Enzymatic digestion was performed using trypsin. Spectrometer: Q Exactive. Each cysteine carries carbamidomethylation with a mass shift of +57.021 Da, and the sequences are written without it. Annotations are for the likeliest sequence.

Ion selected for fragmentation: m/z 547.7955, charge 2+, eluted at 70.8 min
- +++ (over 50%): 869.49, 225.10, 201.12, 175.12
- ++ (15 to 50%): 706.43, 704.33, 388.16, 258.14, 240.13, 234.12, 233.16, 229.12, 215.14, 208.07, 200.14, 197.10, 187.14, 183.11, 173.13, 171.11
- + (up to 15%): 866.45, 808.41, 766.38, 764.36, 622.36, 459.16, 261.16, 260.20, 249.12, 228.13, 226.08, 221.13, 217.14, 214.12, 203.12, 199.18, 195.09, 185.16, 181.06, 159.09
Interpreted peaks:
225.10	b2
869.49	y7
175.12	y1
706.43	y6
197.10	a2
388.16	b3
Matches:
  SHYGLTFIR picked at isotope +1 [45%]
Precursor neutral mass: 1093.576 Da (M+1 peak)